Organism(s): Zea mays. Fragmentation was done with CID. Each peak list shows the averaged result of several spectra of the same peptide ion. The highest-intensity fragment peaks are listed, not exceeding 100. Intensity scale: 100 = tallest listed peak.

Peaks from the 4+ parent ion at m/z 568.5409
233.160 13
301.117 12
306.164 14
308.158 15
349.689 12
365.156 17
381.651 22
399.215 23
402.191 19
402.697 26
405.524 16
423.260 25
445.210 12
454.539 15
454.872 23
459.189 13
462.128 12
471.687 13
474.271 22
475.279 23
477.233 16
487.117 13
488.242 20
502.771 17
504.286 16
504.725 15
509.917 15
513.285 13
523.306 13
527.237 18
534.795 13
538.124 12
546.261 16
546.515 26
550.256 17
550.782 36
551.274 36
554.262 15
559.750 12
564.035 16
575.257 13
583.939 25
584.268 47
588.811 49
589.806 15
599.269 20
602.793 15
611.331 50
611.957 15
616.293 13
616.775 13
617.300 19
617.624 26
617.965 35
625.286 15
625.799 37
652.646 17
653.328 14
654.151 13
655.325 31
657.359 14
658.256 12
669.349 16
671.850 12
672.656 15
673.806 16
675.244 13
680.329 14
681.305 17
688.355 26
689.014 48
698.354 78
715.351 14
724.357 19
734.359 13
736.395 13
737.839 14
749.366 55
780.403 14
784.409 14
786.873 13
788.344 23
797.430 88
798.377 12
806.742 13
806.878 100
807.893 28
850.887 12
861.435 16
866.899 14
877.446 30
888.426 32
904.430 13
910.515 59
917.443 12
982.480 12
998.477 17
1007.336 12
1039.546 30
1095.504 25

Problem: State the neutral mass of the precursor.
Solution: It comes to 2270.134 Da, via (m/z − 1.00728) × 4.

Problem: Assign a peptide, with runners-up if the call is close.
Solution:
* AHVLTHDTGYHQ(deam)LVSHWLR 99%

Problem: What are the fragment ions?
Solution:
- 474.271: y3+
- 611.331: y4+
- 306.164: y4++
- 698.354: y5+
- 349.689: y5++
- 797.430: y6+
- 399.215: y6++
- 910.515: y7+
- 1039.546: y8+
- 588.811: y9++
- 749.366: y12++
- 806.878: y13++
- 583.939: y14+++
- 617.624: y15+++
- 982.480: y16++
- 655.325: y16+++
- 688.355: y17+++
- 308.158: b3+
- 1095.504: b10+
- 616.775: b11++
- 681.305: b12++
- 454.539: b12+++
- 737.839: b13++
- 554.262: b15+++
- 680.329: y5-H2O+
- 780.403: y6-NH3+
- 798.377: y13-NH3++
- 866.899: y14-NH3++
- 917.443: y15-NH3++
- 504.286: b5-H2O+
- 564.035: parent-H2O++++
- 459.189: internal TGYH
- 454.872: b12+++ isotope
- 584.268: y14+++ isotope
- 617.965: y15+++ isotope

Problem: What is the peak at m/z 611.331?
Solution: What appears at m/z 611.331 is y4+, namely the last 4 residues (HWLR), charge 1+.